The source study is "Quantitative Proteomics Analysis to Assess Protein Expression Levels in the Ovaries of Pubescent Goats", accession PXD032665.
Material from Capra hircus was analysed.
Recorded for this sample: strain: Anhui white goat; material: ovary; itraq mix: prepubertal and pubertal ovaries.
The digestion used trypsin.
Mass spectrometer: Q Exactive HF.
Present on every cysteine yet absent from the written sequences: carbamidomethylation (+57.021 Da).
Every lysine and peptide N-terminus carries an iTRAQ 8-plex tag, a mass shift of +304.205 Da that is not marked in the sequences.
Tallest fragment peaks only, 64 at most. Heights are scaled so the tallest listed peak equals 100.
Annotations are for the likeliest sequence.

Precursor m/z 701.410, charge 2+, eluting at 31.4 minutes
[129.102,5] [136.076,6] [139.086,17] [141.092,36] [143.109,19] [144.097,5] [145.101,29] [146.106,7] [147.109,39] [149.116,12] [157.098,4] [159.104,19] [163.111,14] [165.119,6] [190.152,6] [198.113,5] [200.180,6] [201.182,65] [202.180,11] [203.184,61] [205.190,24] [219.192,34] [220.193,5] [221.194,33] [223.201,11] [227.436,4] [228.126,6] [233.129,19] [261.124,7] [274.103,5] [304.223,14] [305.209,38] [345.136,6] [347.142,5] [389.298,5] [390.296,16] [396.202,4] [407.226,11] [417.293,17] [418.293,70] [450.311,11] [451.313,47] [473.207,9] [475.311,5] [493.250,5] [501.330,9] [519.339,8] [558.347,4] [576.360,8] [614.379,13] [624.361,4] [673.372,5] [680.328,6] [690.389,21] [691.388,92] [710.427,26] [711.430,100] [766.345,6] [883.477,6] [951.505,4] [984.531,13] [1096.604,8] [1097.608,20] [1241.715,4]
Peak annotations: 451.313 (y1 +K), 614.379 (y2 +Y), 711.430 (y3 +P), 883.477 (y5 +GD), 984.531 (y6 +T), 418.293 (b1 +I), 519.339 (b2 +T), 576.360 (b3 +G), 691.388 (b4 +D), 951.505 (b6 +PY), 501.330 (b2-H2O), 558.347 (b3-H2O), 673.372 (b4-H2O), 390.296 (a1), 274.103 (int. TGD), 136.076 (imm. Y), 305.209 (whole tag)
Possible sequences:
* ITGDPYK (confidence 0.99)
Modifications: only the fixed ones; Formula: C50[13C]14H104N14[15N]2O18; Theoretical neutral mass: 1400.8125 Da; Share of listed intensity explained: 39%; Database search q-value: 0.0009; Neutral mass: 1400.805 Da; Order taken from the database: none